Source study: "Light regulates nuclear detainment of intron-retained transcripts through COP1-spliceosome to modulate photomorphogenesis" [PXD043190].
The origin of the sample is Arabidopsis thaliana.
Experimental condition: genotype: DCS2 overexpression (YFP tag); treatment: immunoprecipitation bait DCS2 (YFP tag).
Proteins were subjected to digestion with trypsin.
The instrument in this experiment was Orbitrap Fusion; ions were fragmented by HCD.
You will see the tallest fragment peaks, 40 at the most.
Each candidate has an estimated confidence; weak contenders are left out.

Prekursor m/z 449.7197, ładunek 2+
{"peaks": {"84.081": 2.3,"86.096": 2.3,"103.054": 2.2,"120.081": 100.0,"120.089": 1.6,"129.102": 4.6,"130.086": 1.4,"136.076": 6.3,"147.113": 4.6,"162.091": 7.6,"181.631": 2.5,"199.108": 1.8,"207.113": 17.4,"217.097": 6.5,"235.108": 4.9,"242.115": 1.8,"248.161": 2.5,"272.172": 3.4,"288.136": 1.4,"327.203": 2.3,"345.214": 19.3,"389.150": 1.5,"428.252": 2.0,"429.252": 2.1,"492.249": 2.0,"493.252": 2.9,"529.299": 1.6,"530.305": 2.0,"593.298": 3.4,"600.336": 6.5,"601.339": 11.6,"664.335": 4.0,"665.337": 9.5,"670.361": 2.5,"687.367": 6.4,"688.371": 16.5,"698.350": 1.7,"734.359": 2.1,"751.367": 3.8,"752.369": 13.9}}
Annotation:
imm. K-NH3 84.081
imm. F 120.081
y1-H2O 129.102
y1-NH3 130.086
y1 147.113
int. PT 199.108
a2 207.113
b2-H2O 217.097
b2 235.108
y2 248.161
b3-H2O 288.136
y3-H2O 327.203
y3 345.214
y4-CH4SO 428.252
y4 492.249
y5-CH4SO 529.299
y5 593.298
y6-CH4SO 600.336
y6 664.335
y7-CH4SO 687.367
y7 751.367
Sequence: FSATM[+15.9949]PTK, confident, 99%
Monoisotopic mass: 897.4266 Da; Backbone bonds with an ion: 7 of 7; Residues whose order the peaks leave open: none